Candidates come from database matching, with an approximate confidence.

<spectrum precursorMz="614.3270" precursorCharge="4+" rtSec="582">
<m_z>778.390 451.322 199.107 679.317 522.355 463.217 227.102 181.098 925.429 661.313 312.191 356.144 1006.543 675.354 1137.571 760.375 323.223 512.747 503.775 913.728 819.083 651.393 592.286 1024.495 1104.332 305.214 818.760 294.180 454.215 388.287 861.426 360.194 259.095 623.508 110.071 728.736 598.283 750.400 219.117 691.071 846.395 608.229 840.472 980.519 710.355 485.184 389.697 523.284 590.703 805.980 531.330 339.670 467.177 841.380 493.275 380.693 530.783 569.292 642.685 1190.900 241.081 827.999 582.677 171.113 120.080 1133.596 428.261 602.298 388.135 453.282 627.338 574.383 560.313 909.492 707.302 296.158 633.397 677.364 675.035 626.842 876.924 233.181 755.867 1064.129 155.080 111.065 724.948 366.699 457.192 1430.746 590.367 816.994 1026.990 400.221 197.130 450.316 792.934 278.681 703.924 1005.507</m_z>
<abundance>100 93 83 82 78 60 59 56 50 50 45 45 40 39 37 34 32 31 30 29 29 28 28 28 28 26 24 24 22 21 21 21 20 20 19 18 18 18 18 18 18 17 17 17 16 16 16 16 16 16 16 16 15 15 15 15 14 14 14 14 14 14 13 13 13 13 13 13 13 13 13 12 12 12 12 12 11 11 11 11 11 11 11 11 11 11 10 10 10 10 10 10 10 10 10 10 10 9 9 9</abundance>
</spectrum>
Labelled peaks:
mz,ion
778.390,b5
451.322,y1
679.317,b4
522.355,y2
925.429,b6
661.313,b4-H2O
312.191,int(LPT)
356.144,int(PEE)
1006.543,y6
1137.571,b8
760.375,b5-H2O
503.775,y6(2+)
651.393,y3
592.286,b3
1024.495,b7
305.214,intact tag
294.180,int(LPT-H2O)
861.426,b6-CH4SO
360.194,int(M[Oxidation]VL)
750.400,a5
980.519,y15-H2O(2+)
485.184,int(PEEE)
388.135,int(EEE)
560.313,y7(2+)
909.492,y5
633.397,y3-H2O
1430.746,b11-H2O
Rank 1: [TMTpro]-DGDSVM[Oxidation]VLPTIPEEEAK[TMTpro] (near certain, 99%)
PTMs: a TMTpro tag on the N-terminus, oxidation on M6 and a TMTpro tag on K17 | Molecular formula: C94[13C]14H178N20[15N]4O37S | Monoisotopic mass: 2453.2857 Da | From protein: Peroxiredoxin-6 (PRDX6, P30041)

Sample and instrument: Sample source (organism): Homo sapiens. Experimental condition: run type: fraction series; material: spinal cord tissue; extract: high-pH reversed-phase peptide fraction; fraction: 58. The digesting enzyme was trypsin. Setup: Orbitrap Astral, HCD.